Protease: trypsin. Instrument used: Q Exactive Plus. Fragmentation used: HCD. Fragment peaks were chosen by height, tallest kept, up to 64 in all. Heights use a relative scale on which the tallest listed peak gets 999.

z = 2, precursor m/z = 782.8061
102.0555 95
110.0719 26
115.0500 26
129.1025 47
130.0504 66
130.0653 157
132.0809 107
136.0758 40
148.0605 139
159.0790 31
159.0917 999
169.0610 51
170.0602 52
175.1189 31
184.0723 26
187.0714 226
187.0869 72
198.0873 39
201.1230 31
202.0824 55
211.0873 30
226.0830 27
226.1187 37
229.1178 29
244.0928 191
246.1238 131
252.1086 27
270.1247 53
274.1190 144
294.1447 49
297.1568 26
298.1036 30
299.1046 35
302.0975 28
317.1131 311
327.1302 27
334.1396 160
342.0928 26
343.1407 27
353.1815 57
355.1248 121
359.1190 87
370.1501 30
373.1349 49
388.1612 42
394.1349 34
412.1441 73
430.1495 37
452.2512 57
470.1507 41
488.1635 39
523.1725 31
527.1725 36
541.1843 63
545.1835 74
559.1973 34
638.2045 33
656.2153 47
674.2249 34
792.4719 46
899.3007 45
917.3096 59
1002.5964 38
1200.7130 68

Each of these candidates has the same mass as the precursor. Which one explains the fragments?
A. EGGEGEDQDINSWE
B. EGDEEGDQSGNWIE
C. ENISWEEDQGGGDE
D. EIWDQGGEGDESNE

EGGEGEDQDINSWE, candidate A. Matching b and y ions: 8 for A, 3 for B, 2 for C and 1 for D.

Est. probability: 0.99
Fragment assignments: 148.0605 -> y1; 334.1396 -> y2; 187.0714 -> b2; 244.0928 -> b3; 373.1349 -> b4; 559.1973 -> b6; 674.2249 -> b7; 917.3096 -> b9; 130.0504 -> y1-H2O; 169.0610 -> b2-H2O; 226.0830 -> b3-H2O; 355.1248 -> b4-H2O; 412.1441 -> b5-H2O; 541.1843 -> b6-H2O; 656.2153 -> b7-H2O; 899.3007 -> b9-H2O; 102.0555 -> a1; 159.0790 -> a2; 115.0500 -> int. GG; 184.0723 -> int. NS-H2O; 201.1230 -> int. DI-CO; 202.0824 -> int. NS; 229.1178 -> int. DI; 246.1238 -> int. SW-CO; 274.1190 -> int. SW; 302.0975 -> int. GED; 359.1190 -> int. DQD; 370.1501 -> int. NSW-H2O; 388.1612 -> int. NSW; 488.1635 -> int. EDQD; 159.0917 -> immonium W